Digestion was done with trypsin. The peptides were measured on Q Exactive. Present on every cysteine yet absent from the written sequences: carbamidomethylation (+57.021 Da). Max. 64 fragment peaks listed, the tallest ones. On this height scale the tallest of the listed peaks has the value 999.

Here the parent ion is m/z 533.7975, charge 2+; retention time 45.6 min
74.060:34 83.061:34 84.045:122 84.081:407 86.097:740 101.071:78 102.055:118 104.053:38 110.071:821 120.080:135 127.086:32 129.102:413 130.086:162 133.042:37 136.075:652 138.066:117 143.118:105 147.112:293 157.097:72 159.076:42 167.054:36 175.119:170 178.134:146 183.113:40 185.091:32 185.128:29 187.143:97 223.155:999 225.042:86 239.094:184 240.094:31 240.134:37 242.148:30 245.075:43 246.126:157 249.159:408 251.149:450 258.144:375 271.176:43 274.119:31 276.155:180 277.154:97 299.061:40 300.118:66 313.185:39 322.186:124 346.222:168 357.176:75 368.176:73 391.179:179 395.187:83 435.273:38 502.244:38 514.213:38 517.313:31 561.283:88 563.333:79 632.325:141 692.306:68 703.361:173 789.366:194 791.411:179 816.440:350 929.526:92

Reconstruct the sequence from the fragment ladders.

In neutral form, the 2+ precursor at m/z 533.7975 has a mass of 1065.580 Da.

y ladder, starting at 19.018 for water plus a proton, read from the C-terminus:
y1 147.112: +128.094 = K
y2 276.155: +129.043 = E
y3 391.179: +115.024 = D
y5 561.283: +170.104 = a mass that would fit A + V, or G + L/I
y6 632.325: +71.042 = A
y7 703.361: +71.036 = A
y8 816.440: +113.079 = L/I
y9 929.526: +113.086 = L/I
Beyond the last y ion, up to the whole peptide (MH+): 137.06 = H

For the b series, read from the N-terminus and start from a proton (1.007):
b2 251.149: +250.142 = a mass that would fit H + L/I
b4 435.273: +184.124 = a mass that would fit A + L/I
b 563.333: +128.060 = a mass that would fit Q, or A + G

Given the precursor mass, the b ion at 563.333 and the y ion at 561.283 break bonds that are 57.02 apart: G
Given the precursor mass, the b ion at 563.333 and the y ion at 391.179 break bonds that are 113.08 apart: L/I

The peptide that matches is HILAAGLDEK, with a calculated mass of 1065.582 Da. Caveat: nothing in these steps tells L from I.

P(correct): 0.99
Peak assignments: 147.11 y1 +K, 276.16 y2 +E, 391.18 y3 +D, 561.28 y5 +GL, 632.33 y6 +A, 703.36 y7 +A, 816.44 y8 +L, 929.53 y9 +I, 251.15 b2 +HI, 435.27 b4 +LA, 563.33 b6 +AG, 129.10 y1-H2O, 130.09 y1-NH3, 258.14 y2-H2O, 346.22 b3-H2O, 223.16 a2, 185.13 int LA, 242.15 int AGL, 245.08 int DE, 313.19 int LAAG, 357.18 int AGLD, 84.05 imm(E-H2O), 84.08 imm(K-NH3), 86.10 imm(L/I), 102.06 imm(E), 110.07 imm(H)